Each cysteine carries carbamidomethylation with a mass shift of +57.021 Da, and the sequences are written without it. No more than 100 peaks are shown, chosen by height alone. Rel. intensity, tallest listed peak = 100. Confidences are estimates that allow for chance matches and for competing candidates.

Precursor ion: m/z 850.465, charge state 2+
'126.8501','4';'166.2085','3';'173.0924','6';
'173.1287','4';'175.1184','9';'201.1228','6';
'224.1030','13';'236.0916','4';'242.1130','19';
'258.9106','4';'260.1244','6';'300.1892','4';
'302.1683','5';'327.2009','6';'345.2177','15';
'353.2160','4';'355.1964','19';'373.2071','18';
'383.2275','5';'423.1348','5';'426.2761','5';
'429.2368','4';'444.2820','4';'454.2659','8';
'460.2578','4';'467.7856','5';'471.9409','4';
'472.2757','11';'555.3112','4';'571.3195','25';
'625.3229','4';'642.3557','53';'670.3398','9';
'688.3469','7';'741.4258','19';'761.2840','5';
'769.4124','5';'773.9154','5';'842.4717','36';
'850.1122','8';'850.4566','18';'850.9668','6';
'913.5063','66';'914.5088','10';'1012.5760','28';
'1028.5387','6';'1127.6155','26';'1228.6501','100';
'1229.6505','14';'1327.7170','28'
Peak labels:
y1	175.12
y5	571.32
y6	642.36
y7	741.43
y8	842.47
y9	913.51
y10	1012.58
y12	1228.65
y13	1327.72
b2	173.09
b3	260.12
b4	373.21
b5	472.28
b7	688.35
y6-17	625.32
b3-18	242.11
b4-18	355.20
b5-18	454.27
b6-18	555.31
b7-18	670.34
b8-18	769.41
a5	444.28
SL-28 internal	173.13
SL internal	201.12
SLV internal	300.19
TSL internal	302.17
LVTD internal	429.24
y9 iso1	914.51
y12 iso1	1229.65
Peptide candidates: {"ATSLVTDVATVAPEVAR": "99%"}
Mods: none | Molecular formula: C73H126N20O26 | Theoretical neutral mass: 1698.9152 Da | Cleavages seen: 11 of 16 | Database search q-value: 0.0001 | Precursor neutral mass: 1698.915 Da | Order not fixed by the main ion series: A1-T2, T6-D7, P13-A16

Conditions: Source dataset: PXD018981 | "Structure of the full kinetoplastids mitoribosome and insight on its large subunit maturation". Species in the dataset: Leishmania tarentolae and Trypanosoma cruzi cruzi. Digestion was done with trypsin. The mass spectrometer was Q Exactive.